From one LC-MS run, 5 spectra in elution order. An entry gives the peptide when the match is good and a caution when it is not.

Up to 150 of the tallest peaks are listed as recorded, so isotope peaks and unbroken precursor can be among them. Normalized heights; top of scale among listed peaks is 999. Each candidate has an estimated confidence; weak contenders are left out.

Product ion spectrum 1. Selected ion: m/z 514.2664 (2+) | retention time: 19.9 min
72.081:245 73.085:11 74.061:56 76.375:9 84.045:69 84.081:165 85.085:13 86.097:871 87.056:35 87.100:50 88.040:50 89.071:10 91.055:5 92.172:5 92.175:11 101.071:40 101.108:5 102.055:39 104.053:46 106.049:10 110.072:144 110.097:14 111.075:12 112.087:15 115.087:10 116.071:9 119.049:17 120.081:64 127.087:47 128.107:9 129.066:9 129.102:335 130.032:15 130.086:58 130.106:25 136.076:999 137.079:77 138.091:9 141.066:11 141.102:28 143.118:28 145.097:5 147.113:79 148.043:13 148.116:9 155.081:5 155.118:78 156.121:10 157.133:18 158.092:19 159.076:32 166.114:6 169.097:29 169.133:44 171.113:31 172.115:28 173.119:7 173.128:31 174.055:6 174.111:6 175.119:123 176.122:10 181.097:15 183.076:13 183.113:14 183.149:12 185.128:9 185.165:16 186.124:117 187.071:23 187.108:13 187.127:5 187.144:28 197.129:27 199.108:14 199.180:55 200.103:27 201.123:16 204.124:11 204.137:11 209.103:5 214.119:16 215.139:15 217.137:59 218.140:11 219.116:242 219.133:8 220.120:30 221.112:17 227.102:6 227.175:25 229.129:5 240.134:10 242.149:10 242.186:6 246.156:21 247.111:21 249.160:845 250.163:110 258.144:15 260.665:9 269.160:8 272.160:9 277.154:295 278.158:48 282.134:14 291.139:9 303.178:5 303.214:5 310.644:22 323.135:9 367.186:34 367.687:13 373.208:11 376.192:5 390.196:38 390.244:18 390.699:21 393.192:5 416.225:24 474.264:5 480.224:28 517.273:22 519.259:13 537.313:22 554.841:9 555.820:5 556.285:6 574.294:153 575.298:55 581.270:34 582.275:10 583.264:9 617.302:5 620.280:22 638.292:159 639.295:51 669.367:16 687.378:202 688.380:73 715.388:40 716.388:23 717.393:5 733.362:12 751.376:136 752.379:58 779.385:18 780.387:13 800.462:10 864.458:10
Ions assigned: y1 +R at 175.119; y2 +A at 246.156; y3 +M[+15.9949] at 393.192; y4 +S at 480.224; y5 +T at 581.270; y5^2 at 291.139; y6 +G at 638.292; y7 +L at 751.376; y7^2 at 376.192; y8 +L at 864.458; b2 +YL at 277.154; y1-17 at 158.092; y2-17 at 229.129; y4-64 at 416.225; y5-64 at 517.273; y5-18^2 at 282.134; y6-64 at 574.294; y6-18 at 620.280; y6-18^2 at 310.644; y7-64 at 687.378; y7-18 at 733.362; y7-18^2 at 367.186; y8-64 at 800.462; a2 at 249.160; internal-GT-18 at 141.066; internal-LG-28 at 143.118; internal-GT at 159.076; internal-LG at 171.113; internal-LL-28 at 199.180; internal-LL at 227.175; internal-LGT at 272.160; imm T at 74.061; imm L/I at 86.097; imm M at 104.053; imm R-17 at 112.087; imm Y at 136.076; imm L/I 13C at 87.100; imm Y 13C at 137.079; y1 13C at 176.122; a2 13C at 250.163; b2 13C at 278.158; y7-18^2 13C at 367.687; y6-64 13C at 575.298; y5 13C at 582.275; y6 13C at 639.295; y7-64 13C at 688.380; y7 13C at 752.379
Possible identities: {"YLLGTSM[+15.9949]AR": "confident, 99%"}
Elemental formula: C44H74N12O14S; Precursor mass error: +1.4 ppm; Intensity explained: 62%; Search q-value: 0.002

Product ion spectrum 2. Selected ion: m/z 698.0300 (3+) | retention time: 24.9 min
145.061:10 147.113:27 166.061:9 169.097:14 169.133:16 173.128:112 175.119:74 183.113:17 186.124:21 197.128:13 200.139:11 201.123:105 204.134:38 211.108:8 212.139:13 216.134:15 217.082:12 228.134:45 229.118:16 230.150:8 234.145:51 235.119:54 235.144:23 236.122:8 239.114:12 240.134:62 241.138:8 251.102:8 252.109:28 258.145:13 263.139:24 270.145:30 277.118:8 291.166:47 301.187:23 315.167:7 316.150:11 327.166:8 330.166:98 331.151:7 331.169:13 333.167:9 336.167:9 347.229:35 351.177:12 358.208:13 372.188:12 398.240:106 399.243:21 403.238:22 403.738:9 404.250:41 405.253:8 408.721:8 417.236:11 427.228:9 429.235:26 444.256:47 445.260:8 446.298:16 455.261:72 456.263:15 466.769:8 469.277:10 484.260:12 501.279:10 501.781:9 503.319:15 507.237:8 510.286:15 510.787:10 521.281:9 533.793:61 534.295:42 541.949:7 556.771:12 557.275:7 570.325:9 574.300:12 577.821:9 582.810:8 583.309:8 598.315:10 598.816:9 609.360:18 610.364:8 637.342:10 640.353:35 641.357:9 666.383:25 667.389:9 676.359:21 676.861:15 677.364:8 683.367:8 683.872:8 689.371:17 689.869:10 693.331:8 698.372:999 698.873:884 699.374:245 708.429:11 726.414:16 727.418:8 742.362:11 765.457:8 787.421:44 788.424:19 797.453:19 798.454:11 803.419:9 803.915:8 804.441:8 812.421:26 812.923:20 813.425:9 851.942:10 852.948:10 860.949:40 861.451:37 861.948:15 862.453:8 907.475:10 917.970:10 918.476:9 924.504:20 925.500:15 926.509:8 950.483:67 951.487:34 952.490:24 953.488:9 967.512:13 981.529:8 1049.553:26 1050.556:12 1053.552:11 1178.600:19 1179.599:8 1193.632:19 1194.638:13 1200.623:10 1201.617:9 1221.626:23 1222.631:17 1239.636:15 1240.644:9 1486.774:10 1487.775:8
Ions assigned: y1 +K at 147.113; y2 +S at 234.145; y3 +L at 347.229; y4 +V at 446.298; y5 +Y at 609.360; y6 +V at 708.429; y8 +SE at 924.504; y9 +E at 1053.552; y10 +F at 1200.623; y12 +TK[+57.0215] at 1486.774; y13^2 +H at 812.421; y14^2 +P at 860.949; y15^2 +N at 917.970; b2 +GS at 145.061; b3 +I at 258.145; b4 +N at 372.188; b13^2 at 742.362; y2-18 at 216.134; y8-17 at 907.475; y13-18^2 at 803.419; y14-18^2 at 851.942; b3-18 at 240.134; a3 at 230.150; b3-18 13C at 241.138; y5 13C at 610.364; y13-18^2 13C at 803.915; y13^2 13C at 812.923; y13^2 13C2 at 813.425; y14^2 13C at 861.451; y14^2 13C2 at 861.948; y14^2 13C3 at 862.453; y15^2 13C at 918.476; y8 13C at 925.500; y8 13C2 at 926.509; y10 13C at 1201.617; y12 13C at 1487.775
Possible identities: {"GSINPHTK[+57.0215]FESEVYVLSK": "tentative, 60%", "GSINPH[+57.0215]TKFESEVYVLSK": "doubtful, 10%"}

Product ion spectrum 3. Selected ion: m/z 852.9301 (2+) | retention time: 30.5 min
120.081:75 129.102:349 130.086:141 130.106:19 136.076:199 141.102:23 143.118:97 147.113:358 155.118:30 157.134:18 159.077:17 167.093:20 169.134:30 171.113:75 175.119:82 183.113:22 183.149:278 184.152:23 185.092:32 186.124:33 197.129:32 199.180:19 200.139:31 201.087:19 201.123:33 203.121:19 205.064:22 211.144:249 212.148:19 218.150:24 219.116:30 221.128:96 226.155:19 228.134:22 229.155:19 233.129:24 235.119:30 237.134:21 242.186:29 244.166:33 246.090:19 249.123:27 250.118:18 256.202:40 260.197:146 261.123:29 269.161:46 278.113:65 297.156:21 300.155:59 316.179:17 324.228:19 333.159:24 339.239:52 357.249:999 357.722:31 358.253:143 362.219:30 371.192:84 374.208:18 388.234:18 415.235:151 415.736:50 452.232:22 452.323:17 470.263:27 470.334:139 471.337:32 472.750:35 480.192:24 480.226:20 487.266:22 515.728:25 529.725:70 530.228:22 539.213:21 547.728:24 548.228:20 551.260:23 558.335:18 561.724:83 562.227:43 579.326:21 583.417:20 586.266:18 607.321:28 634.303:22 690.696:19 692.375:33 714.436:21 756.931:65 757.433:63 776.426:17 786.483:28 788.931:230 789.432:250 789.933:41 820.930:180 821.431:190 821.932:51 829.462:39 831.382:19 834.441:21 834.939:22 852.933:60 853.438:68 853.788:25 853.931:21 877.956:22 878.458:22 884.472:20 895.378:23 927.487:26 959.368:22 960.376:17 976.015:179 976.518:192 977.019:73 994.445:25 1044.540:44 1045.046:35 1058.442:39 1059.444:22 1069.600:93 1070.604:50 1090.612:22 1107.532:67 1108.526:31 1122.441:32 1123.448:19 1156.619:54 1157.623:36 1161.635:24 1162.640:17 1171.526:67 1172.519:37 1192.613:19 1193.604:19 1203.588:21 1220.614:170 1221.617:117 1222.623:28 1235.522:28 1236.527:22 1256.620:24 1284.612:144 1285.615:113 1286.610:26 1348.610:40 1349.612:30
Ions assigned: y1 +K at 147.113; y2 +L at 260.197; y3 +P at 357.249; y4 +L at 470.334; y5 +L at 583.417; b2 +KG at 186.124; b3 +M[+15.9949] at 333.159; b4 +F at 480.226; b5 +A at 551.260; b8^2 +M[+31.9898]MN at 480.192; b9 +Y at 1122.441; b9^2 at 561.724; b10 +L at 1235.522; b11 +L at 1348.610; y1-18 at 129.102; y1-17 at 130.086; y2-18 at 242.186; y3-18 at 339.239; y4-18 at 452.323; b3-64 at 269.161; b5-64 at 487.266; b8-64 at 895.378; b9-64 at 1058.442; b10-64 at 1171.526; b11-64 at 1284.612; a4 at 452.232; p-64^2 at 820.930; p^2 at 852.933; internal-LLP at 324.228; imm F at 120.081; imm Y at 136.076; y1-18 13C at 130.106; y3 13C at 358.253; y4 13C at 471.337; b9^2 13C at 562.227; p-64^2 13C at 821.431; p-64^2 13C2 at 821.932; p^2 13C at 853.438; b9-64 13C at 1059.444; b9 13C at 1123.448; b10 13C at 1236.527; b11-64 13C at 1285.615; b11-64 13C2 at 1286.610; b11 13C at 1349.612
Possible identities: {"KGM[+15.9949]FAM[+31.9898]MNYLLPLK": "tentative, 50%", "KGM[+15.9949]FAMM[+31.9898]NYLLPLK": "tentative, 40%"}

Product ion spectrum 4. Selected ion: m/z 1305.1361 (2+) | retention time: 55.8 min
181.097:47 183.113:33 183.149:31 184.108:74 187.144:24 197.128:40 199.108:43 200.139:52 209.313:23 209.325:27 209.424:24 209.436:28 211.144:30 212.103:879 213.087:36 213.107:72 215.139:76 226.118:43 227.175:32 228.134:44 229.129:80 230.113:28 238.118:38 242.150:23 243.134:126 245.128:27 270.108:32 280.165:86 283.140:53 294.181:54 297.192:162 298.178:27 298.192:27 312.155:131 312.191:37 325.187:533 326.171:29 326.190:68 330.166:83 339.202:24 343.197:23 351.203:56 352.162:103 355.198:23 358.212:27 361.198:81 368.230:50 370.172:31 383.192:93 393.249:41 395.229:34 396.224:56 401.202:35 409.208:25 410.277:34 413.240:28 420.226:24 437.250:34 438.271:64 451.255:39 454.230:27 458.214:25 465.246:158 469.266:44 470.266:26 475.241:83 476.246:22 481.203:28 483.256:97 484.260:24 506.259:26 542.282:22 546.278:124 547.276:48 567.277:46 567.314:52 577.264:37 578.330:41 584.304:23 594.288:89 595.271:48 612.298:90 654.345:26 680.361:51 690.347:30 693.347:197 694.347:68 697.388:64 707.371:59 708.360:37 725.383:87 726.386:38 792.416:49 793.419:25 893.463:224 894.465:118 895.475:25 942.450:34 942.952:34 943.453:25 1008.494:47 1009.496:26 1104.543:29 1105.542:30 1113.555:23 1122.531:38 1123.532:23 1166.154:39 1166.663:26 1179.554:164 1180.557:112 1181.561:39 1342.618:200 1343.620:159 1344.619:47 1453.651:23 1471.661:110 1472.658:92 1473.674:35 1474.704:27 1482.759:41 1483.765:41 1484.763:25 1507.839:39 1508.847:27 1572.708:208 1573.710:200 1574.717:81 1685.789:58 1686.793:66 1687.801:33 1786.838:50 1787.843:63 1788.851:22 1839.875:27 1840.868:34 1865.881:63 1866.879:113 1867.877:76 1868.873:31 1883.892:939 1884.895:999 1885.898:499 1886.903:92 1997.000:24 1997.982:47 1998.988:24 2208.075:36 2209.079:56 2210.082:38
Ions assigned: y2 +WR at 361.198; y3 +N at 475.241; y4 +A at 546.278; y5 +F at 693.347; y6 +V at 792.416; y7 +T at 893.463; y8 +D at 1008.494; y9 +N at 1122.531; y10 +G at 1179.554; y11 +Y at 1342.618; y12 +E at 1471.661; y13 +T at 1572.708; y14 +L at 1685.789; y15 +T at 1786.838; y16 +P at 1883.892; y16^2 at 942.450; y19 +PNI at 2208.075; y19^2 at 1104.543; b2 +LE at 243.134; b3 +S at 330.166; b4 +A at 401.202; b6 +PN at 612.298; b7 +I at 725.383; y3-17 at 458.214; y12-18 at 1453.651; y16-18 at 1865.881; y16-17 at 1866.879; b3-18 at 312.155; b4-18 at 383.192; b6-18 at 594.288; b6-17 at 595.271; b7-18 at 707.371; b7-17 at 708.360; a2 at 215.139; a6 at 584.304; a7 at 697.388; internal-PT-18 at 181.097; internal-IP-28 at 183.149; internal-PN-28 at 184.108; internal-PT at 199.108; internal-NI-28 at 200.139; internal-IP at 211.144; internal-PN at 212.103; internal-NI at 228.134; internal-APN at 283.140; internal-IPT-18 at 294.181; internal-IPT at 312.191; internal-PNI at 325.187; internal-SAPN at 370.172; internal-APNI at 396.224; internal-PTLT at 413.240; internal-PTLTE at 542.282; internal-PN 13C at 213.107; internal-PNI 13C at 326.190; y3 13C at 476.246; y4 13C at 547.276; y5 13C at 694.347; b7 13C at 726.386; y6 13C at 793.419; y7 13C at 894.465; y7 13C2 at 895.475; y16^2 13C at 942.952; y16^2 13C2 at 943.453; y8 13C at 1009.496; y9 13C at 1123.532; y10 13C at 1180.557; y10 13C2 at 1181.561; y11 13C at 1343.620; y11 13C2 at 1344.619; y12 13C at 1472.658; y12 13C2 at 1473.674; y13 13C at 1573.710; y13 13C2 at 1574.717; y14 13C at 1686.793; y14 13C2 at 1687.801; y15 13C at 1787.843; y15 13C2 at 1788.851; y16-17 13C at 1867.877; y16-17 13C2 at 1868.873; y16 13C at 1884.895; y16 13C2 at 1885.898; y16 13C3 at 1886.903; y19 13C at 2209.079; y19 13C2 at 2210.082
Possible identities: {"LESAPNIPTLTEYGNDTVFANWR picked at isotope +1": "confident, 99%"}
Elemental formula: C117H174N30O38; Intensity explained: 78%; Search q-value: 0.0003

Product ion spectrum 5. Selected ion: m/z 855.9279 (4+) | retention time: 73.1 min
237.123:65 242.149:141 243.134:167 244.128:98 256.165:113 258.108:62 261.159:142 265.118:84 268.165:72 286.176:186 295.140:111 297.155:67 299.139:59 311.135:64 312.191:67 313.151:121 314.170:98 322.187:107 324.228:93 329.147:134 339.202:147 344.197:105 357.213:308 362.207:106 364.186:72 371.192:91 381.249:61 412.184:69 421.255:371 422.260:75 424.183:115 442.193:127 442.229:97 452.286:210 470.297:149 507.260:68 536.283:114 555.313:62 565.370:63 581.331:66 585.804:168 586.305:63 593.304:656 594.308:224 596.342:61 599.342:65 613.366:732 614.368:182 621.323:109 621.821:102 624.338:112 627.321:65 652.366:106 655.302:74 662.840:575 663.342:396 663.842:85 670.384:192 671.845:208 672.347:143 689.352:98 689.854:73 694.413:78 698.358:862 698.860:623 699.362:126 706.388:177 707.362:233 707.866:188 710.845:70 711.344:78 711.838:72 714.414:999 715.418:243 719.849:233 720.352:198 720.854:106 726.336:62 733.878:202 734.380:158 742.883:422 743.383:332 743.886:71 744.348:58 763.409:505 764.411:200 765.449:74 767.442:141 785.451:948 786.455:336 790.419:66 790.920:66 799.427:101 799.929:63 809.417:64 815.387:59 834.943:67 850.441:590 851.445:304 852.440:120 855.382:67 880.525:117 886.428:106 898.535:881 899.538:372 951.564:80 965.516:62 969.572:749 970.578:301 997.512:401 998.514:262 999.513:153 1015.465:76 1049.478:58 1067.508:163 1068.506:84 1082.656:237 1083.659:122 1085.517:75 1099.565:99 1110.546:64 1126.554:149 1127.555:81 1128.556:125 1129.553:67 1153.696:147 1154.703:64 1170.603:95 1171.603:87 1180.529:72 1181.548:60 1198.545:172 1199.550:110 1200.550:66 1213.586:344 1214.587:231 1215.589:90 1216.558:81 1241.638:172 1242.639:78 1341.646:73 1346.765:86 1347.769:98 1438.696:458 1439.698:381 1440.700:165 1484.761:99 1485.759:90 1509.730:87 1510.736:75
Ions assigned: y2 +FR at 322.187; y3 +V at 421.255; y4 +D at 536.283; y5 +G at 593.304; y5^2 at 297.155; y6 +L at 706.388; y7 +G at 763.409; y8 +S at 850.441; y9 +F at 997.512; y10 +E at 1126.554; y11 +S at 1213.586; y12 +Q at 1341.646; y13 +P at 1438.696; y13^2 at 719.849; y14 +A at 1509.730; b2 +LF at 261.159; b3 +T at 362.207; b5 +YV at 624.338; b10 at 1085.517; b11 +M at 1216.558; y13-18^2 at 710.845; y13-17^2 at 711.344; b3-18 at 344.197; b4-18 at 507.260; b10-18 at 1067.508; b11-18 at 1198.545; a5 at 596.342; internal-LGA at 242.149; internal-PQS-18 at 295.140; internal-PQS at 313.151; internal-AIE at 314.170; internal-PIL at 324.228; internal-TYV at 364.186; internal-GAIE at 371.192; internal-PILG at 381.249; internal-FTY at 412.184; internal-PQSE at 442.193; internal-PILGA at 452.286; internal-PILGAI at 565.370; y3 13C at 422.260; y5 13C at 594.308; y13^2 13C at 720.352; y13^2 13C2 at 720.854; y7 13C at 764.411; y8 13C at 851.445; y9 13C at 998.514; y9 13C2 at 999.513; b10-18 13C at 1068.506; y10 13C at 1127.555; y10 13C2 at 1128.556; y10 13C3 at 1129.553; b11-18 13C at 1199.550; b11-18 13C2 at 1200.550; y11 13C at 1214.587; y11 13C2 at 1215.589; y13 13C at 1439.698; y13 13C2 at 1440.700; y14 13C at 1510.736
Possible identities: {"LFTYVSETGSMPILGAIEAPQSEFSGLGDVFR picked at isotope +2": "confident, 99%"}
Elemental formula: C155H236N36O49S; Intensity explained: 37%; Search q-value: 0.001

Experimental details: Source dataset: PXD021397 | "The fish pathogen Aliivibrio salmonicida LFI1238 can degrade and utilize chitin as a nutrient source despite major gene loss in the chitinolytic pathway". The sample material stems from Aliivibrio salmonicida LFI1238. Cleaved with trypsin. Instrument used: Q Exactive. Fragmentation used: HCD.